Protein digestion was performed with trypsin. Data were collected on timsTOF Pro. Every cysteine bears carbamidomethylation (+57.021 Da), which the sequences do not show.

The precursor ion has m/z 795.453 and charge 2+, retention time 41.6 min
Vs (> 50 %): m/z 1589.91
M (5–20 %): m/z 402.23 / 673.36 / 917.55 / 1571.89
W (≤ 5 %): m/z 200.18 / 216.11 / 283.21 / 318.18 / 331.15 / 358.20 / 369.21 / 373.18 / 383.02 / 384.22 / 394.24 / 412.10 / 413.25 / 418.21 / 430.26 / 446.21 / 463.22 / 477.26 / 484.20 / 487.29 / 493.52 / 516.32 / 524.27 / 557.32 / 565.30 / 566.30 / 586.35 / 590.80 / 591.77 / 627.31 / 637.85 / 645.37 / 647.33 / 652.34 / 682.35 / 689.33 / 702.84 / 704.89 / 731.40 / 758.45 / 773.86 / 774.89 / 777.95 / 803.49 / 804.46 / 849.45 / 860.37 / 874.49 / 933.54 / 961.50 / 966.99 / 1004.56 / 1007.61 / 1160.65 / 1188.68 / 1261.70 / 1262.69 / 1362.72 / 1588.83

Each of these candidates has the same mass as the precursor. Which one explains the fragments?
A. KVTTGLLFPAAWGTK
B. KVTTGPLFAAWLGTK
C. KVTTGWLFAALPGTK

Candidate C, KVTTGWLFAALPGTK. A count of matched b and y ions gives 5 for A, 5 for B and 13 for C.

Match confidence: 99%
Fragment ions:
- int. LPGT, 369.21
- y4-H2O, 384.22
- y4, 402.23
- int. TTGW, 446.21
- b5, 487.29
- y6, 586.35
- a6, 645.37
- b6, 673.36
- y14²⁺, 731.40
- y8, 804.46
- y9, 917.55
- b8, 933.54
- b9, 1004.56
- y11, 1160.65
- b11, 1188.68
- y12, 1261.70
- y12 isotope, 1262.69
- y13, 1362.72
- parent, 1589.91